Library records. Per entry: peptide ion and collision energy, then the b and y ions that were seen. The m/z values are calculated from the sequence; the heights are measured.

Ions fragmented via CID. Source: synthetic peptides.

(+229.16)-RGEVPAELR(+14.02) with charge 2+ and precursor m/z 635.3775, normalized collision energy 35
189.135	14	y1
302.219	88	y2
384.732	2	b5^2
386.271	12	b1
420.250	5	b6^2
443.293	2	b2
484.772	16	b7^2
541.314	9	b8^2
572.335	21	b3
599.351	19	y5
671.404	9	b4
698.420	19	y6
839.494	9	b6
884.484	26	y8
968.536	100	b7
1081.620	16	b8

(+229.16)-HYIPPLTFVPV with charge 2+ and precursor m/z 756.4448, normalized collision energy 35
215.139	4	y2
314.207	1	y3
475.787	2	b6^2
526.311	5	b7^2
599.845	37	b8^2
643.377	24	b3
649.379	100	b9^2
697.905	13	b10^2
869.513	9	y8
950.566	3	b6
1051.614	2	b7
1198.682	3	b8
1297.751	41	b9

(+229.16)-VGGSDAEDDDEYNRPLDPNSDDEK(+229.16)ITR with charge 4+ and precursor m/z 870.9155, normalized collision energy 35
373.758	1	y4^2
438.279	6	y5^2
495.793	9	y6^2
645.341	6	b5
702.370	100	y10^2
721.373	3	y16^3
759.883	1	y11^2
764.387	13	y17^3
802.729	9	y18^3
841.072	5	y19^3
845.420	2	b7
946.107	7	y22^3
960.447	4	b8
1031.470	2	b24^3
1039.461	77	b17^2
1051.474	3	y26^3
1069.165	1	b25^3
1075.474	5	b9
1102.848	2	b26^3
1190.501	5	b10
1192.637	1	y8
1246.038	3	b21^2
1303.552	4	b22^2
1319.544	1	b11

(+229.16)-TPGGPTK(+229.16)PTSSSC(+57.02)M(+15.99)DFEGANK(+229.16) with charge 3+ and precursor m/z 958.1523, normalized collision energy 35
331.218	29	b1
374.214	4	y5^2
376.276	8	y1
428.271	1	b2
447.748	2	y6^2
485.292	4	b3
490.319	11	y2
542.314	2	b4
549.340	19	b7^2
561.356	3	y3
597.866	2	b8^2
618.377	35	y4
648.390	6	b9^2
691.906	13	b10^2
702.310	2	y10^2
735.422	23	b11^2
740.414	4	b6
747.420	14	y5
778.938	5	b12^2
858.953	12	b13^2
888.393	4	y14^2
894.488	78	y6
932.471	4	b14^2
989.984	49	b15^2
1009.515	9	y7
1063.519	8	b16^2
1067.021	4	y15^2
1097.672	9	b7
1128.040	32	b17^2
1156.551	4	y8
1166.072	4	y17^2
1192.069	10	b19^2
1194.725	9	b8
1223.093	5	y19^2
1249.091	8	b20^2
1271.620	100	y20^2
1295.772	2	b9
1316.581	5	y9
1403.613	3	y10
1490.645	2	y11
1577.677	2	y12
1775.778	7	y14

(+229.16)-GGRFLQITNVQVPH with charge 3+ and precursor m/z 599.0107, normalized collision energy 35
253.130	12	y2
501.308	1	b7^2
551.832	1	b8^2
608.854	9	b9^2
658.388	9	b10^2
722.417	72	b11^2
771.951	100	b12^2
820.478	2	b13^2

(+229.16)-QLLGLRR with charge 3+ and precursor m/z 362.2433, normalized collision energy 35
175.119	37	y1
222.656	6	y3^2
251.166	13	y4^2
307.708	10	y5^2
331.220	7	y2
358.229	14	b1
444.304	4	y3
455.805	70	b6^2
471.313	100	b2
501.326	21	y4
584.397	10	b3
614.410	2	y5
641.418	9	b4
727.494	1	y6
754.502	7	b5

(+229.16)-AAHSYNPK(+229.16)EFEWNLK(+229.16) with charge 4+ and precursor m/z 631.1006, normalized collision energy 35
255.155	6	b3^2
298.671	12	b4^2
301.207	3	b1
302.205	1	y3^2
372.244	7	b2
376.276	47	y1
380.203	7	b5^2
395.245	5	y4^2
437.224	24	b6^2
443.256	9	b8^3
486.270	30	b9^3
489.360	29	y2
509.303	13	b3
517.969	4	y8^3
533.300	3	y6^2
535.293	24	b10^3
550.320	6	y9^3
578.307	100	b11^3
588.335	5	y10^3
596.335	8	b4
597.821	10	y7^2
603.403	30	y3
640.333	19	b12^3
642.689	2	y11^3
664.380	5	b8^2
671.700	4	y12^3
678.348	66	b13^3
716.042	50	b14^3
728.901	6	b9^2
741.065	2	y14^3
759.399	6	b5
776.450	2	y8^2
789.482	29	y4
802.435	13	b10^2
824.977	41	y9^2
866.957	73	b11^2
873.442	17	b6
881.998	27	y10^2
918.525	9	y5
959.996	3	b12^2
963.530	5	y11^2
1007.046	3	y12^2
1017.018	2	b13^2
1065.593	3	y6
1194.636	1	y7

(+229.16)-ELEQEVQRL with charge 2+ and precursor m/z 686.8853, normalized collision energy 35
359.213	75	b1
416.262	17	y3
472.297	42	b2
515.330	83	y4
601.339	100	b3
644.373	25	y5
729.398	33	b4
772.431	50	y6
858.441	100	b5
901.474	25	y7
957.509	42	b6
1014.558	25	y8
1085.568	17	b7